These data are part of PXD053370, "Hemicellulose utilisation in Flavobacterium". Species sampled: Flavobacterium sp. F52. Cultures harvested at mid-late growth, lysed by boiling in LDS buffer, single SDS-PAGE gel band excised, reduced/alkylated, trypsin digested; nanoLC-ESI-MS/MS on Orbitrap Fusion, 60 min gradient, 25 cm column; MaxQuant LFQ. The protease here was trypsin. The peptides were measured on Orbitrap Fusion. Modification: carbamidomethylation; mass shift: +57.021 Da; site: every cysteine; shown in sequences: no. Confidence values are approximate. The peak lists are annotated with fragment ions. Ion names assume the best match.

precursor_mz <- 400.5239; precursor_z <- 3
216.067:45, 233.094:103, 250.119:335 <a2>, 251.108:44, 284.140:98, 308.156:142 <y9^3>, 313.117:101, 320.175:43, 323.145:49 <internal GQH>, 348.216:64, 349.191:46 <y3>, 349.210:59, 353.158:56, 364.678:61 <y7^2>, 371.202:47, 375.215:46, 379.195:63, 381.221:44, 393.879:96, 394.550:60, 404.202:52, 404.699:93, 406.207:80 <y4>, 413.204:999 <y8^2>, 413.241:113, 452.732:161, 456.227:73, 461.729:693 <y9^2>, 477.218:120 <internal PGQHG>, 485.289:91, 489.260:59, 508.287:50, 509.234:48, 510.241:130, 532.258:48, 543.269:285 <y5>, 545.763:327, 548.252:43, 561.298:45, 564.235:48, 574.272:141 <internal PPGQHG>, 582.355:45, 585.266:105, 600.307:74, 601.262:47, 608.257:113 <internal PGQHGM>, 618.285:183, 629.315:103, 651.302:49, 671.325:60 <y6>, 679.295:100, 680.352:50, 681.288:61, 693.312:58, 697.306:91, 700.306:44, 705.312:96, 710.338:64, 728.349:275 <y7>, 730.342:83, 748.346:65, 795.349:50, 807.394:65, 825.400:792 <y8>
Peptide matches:
#1 NYPPGQHGMAK - firm
Elemental formula: C52H78N16O15S
Calculated mass: 1198.5553 Da
Source protein: Small ribosomal subunit protein uS4 (rpsD, A0A1G5J9B9)
Position in protein: 30-40
Neutral mass: 1198.550 Da
Residues the ladder does not order: N1-Y2, M9-K11